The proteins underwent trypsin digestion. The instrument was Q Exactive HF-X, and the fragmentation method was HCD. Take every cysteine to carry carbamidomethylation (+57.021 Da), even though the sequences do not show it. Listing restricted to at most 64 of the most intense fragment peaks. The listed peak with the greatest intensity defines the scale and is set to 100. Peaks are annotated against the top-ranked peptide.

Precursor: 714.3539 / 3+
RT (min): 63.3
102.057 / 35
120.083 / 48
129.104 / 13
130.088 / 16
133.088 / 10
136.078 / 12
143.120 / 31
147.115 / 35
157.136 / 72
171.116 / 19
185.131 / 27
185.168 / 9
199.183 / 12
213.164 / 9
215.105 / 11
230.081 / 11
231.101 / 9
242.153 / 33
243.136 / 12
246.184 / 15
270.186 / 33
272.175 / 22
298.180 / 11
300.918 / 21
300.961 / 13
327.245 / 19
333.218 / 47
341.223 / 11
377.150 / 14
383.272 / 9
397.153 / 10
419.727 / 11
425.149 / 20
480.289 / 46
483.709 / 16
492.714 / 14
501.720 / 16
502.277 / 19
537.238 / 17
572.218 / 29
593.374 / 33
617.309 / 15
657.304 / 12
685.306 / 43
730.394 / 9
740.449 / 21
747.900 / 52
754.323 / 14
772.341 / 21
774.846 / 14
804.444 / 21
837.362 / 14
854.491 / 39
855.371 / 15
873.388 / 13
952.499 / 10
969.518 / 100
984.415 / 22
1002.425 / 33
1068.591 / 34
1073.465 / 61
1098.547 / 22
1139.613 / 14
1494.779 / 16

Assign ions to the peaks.
- 147.12: y1 +K
- 246.18: y2 +V
- 333.22: y3 +S
- 480.29: y4 +F
- 593.37: y5 +L
- 740.45: y6 +F
- 854.49: y7 +N
- 969.52: y8 +D
- 1068.59: y9 +V
- 425.15: b4
- 572.22: b5 +F
- 685.31: b6 +L
- 772.34: b7 +S
- 873.39: b8 +T
- 1002.43: b9 +E
- 501.72: b9(2+)
- 1073.47: b10 +A
- 537.24: b10(2+)
- 774.85: b14(2+)
- 129.10: y1-H2O
- 130.09: y1-NH3
- 952.50: y8-NH3
- 754.32: b7-H2O
- 855.37: b8-H2O
- 984.42: b9-H2O
- 492.71: b9-H2O(2+)
- 397.15: a4
- 143.12: AV-CO internal
- 171.12: AV internal
- 215.11: VD internal
- 230.08: DN internal
- 231.10: TE internal
- 377.15: DNF internal
- 102.06: immonium E
- 120.08: immonium F

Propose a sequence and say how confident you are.
DDGHFLSTEAVDNFLFSVK
Conf.: near certain, 99%

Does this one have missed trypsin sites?
Missed sites: 0.